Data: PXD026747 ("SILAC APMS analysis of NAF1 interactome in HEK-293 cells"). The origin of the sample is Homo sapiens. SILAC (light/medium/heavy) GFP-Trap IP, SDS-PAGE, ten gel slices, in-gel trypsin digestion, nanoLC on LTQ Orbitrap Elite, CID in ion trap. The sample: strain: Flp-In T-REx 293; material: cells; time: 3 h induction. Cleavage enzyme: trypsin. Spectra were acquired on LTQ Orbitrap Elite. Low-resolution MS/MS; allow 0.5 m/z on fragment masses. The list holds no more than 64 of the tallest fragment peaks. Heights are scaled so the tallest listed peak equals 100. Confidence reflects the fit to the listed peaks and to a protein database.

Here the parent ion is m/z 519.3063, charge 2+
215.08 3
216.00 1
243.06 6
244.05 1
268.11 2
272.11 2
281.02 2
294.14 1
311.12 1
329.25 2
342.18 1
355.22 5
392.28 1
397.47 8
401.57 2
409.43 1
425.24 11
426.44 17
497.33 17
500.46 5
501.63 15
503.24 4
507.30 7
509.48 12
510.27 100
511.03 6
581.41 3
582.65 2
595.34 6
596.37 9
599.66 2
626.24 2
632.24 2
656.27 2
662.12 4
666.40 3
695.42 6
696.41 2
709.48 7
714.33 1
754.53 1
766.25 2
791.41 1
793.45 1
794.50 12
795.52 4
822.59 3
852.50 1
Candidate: QSIIVAASSR(+6), 0.99
Modified residues: a heavy SILAC label on R10; Chemical formula: C37[13C]6H78N14O15; Monoisotopic mass: 1036.5972 Da; Mass error: +0.8 ppm; Intensity explained: 58%; Backbone bonds with an ion: 6 of 9; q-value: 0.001; Protein: FERM, ARHGEF and pleckstrin domain-containing protein 1 (FARP1, Q9Y4F1); Organism: Homo sapiens; Observed mass: 1036.598 Da; Order not fixed by the main ion series: Q1-S2, S8-R10
Ion assignments: 355.22 -> y3; 426.44 -> y4; 497.33 -> y5; 596.37 -> y6; 709.48 -> y7; 822.59 -> y8; 329.25 -> b3; 425.24 -> b4-NH3; 595.34 -> b6-NH3; 666.40 -> b7-NH3; 510.27 -> prec-H2O^2